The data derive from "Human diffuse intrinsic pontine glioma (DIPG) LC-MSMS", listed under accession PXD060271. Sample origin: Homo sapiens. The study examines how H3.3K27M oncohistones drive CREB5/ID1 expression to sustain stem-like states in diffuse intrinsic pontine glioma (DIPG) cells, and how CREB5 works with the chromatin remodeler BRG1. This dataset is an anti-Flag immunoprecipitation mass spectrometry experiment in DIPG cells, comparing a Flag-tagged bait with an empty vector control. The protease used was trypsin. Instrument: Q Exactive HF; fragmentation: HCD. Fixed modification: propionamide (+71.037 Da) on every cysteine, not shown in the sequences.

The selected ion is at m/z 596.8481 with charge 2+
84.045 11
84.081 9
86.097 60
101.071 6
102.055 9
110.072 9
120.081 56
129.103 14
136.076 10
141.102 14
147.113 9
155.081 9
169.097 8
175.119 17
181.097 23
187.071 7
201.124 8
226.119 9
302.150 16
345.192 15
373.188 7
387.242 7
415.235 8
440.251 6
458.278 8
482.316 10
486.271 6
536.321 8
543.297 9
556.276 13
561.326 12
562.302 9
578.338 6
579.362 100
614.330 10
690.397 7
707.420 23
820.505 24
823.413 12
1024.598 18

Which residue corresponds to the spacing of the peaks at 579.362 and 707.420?
Spacing 128.058 -> glutamine (Q), residue mass 128.059.

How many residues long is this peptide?
It has 11 residues.

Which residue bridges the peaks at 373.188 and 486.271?
Here the gap is 113.083, a match for leucine or isoleucine (L/I) with its residue mass of 113.084.

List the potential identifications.
APGFLQPPPLR 99%

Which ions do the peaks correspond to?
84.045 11 imm(Q-NH3)
84.081 9 unknown
86.097 60 imm(L/I)
101.071 6 imm(Q)
102.055 9 unknown
110.072 9 unknown
120.081 56 imm(F)
129.103 14 unknown
136.076 10 unknown
141.102 14 a2
147.113 9 unknown
155.081 9 PG internal
169.097 8 b2
175.119 17 y1
181.097 23 unknown
187.071 7 unknown
201.124 8 unknown
226.119 9 b3
302.150 16 PGF internal
345.192 15 a4
373.188 7 b4
387.242 7 unknown
415.235 8 PGFL internal
440.251 6 unknown
458.278 8 a5
482.316 10 unknown
486.271 6 b5
536.321 8 unknown
543.297 9 PGFLQ internal
556.276 13 unknown
561.326 12 y10(2+)
562.302 9 unknown
578.338 6 unknown
579.362 100 y5
614.330 10 b6
690.397 7 y6-NH3
707.420 23 y6
820.505 24 y7
823.413 12 unknown
1024.598 18 y9

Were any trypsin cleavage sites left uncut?
No missed cleavages.

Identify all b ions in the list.
b2, b3, b4, b5 and b6.